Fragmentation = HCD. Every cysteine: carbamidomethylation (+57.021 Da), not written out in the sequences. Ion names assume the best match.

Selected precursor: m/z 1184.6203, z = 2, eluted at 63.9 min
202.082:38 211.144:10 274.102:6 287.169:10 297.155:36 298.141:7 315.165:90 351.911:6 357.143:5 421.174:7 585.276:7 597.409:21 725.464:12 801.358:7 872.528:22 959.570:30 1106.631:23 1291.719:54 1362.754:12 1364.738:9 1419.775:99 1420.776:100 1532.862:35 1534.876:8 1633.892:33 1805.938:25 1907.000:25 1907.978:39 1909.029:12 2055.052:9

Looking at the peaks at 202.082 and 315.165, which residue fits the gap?
The peaks are 113.083 apart, matching leucine or isoleucine (L/I) with residue mass 113.084.

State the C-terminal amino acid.
Residue: valine (V).

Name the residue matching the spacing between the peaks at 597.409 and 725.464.
Taking the difference yields 128.055, in agreement with glutamine (Q), residue mass 128.059.

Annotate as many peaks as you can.
y13 isotope (1420.776), y13 (1419.775), b3 (315.165), y11 (1291.719), b2 (202.082), b3-H2O (297.155), y14 (1532.862), y15 (1633.892), y8 (959.570), y18 (1907.000), y17 (1805.938), y9 (1106.631), y7 (872.528), y5 (597.409), y6 (725.464), y12 (1362.754), internal PL (211.144), a3 (287.169), b3-NH3 (298.141), internal FTGD (421.174), internal TGD (274.102)

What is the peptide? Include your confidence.
NSLFTGDTLGAGQFSFQRPLLV
Estimated confidence: 0.99

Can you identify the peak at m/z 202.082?
m/z: 202.082 | Ion: b2 | Description: the first 2 residues (NS), charge 1+